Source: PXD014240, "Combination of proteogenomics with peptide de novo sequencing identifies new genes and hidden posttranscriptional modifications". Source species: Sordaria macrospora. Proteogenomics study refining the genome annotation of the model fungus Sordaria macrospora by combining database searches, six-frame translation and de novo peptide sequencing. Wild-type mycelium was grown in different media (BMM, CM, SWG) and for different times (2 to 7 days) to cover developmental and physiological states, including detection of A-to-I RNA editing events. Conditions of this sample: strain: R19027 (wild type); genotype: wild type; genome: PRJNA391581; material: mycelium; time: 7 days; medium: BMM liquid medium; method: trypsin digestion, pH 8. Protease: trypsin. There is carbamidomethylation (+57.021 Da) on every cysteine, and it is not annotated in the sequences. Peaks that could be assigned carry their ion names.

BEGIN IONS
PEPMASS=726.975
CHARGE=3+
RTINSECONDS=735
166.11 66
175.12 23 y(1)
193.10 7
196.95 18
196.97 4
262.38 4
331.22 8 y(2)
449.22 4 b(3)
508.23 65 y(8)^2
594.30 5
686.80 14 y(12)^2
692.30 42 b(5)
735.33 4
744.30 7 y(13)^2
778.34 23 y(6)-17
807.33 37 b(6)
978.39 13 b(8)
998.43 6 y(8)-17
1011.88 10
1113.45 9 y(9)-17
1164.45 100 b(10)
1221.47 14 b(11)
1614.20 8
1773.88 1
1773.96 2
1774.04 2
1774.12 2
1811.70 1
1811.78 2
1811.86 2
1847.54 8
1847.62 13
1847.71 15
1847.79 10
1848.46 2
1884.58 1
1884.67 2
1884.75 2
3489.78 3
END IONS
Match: RYEQDDNGADGYGYEDRR, 0.90
Molecular formula: C89H127N29O36
Matched intensity: 65%
Cleavages seen: 8 of 17
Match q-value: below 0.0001
Taxon: Sordaria macrospora
Stretches of unproven order: R1-E3, Q4-D5, N7-G8, A9-D10, Y12-D16